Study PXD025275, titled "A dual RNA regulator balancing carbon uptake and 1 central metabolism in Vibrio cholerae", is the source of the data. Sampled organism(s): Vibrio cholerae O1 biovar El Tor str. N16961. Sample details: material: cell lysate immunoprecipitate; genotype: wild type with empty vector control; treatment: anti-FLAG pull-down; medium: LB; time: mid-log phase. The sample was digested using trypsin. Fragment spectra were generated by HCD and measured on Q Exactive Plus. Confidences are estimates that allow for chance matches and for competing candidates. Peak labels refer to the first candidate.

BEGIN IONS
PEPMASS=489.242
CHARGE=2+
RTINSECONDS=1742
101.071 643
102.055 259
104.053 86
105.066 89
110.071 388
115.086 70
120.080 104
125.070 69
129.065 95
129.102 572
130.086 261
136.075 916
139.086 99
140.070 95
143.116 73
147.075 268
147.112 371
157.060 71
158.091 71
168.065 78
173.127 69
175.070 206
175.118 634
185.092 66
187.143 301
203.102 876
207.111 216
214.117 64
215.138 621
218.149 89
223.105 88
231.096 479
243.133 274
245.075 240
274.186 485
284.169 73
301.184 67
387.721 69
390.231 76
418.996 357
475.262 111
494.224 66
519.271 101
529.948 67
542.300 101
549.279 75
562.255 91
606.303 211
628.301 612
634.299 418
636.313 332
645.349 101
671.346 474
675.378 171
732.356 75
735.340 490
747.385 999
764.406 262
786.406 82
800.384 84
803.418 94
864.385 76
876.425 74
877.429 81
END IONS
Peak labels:
y(1) +K 147.112
y(2) +A 218.149
y(4) +TA 390.231
y(5) +E 519.271
y(6) +D 634.299
y(7) +L 747.385
y(8) +E 876.425
b(2) +TE 231.096
y(1)-H2O 129.102
y(1)-NH3 130.086
a(2) 203.102
Imm-E 102.055
y(8) M+1 877.429
Suggested sequence: TELDETAAK, 99%
Mods: none; Elemental formula: C40H68N10O18; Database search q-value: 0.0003; Observed mass: 976.469 Da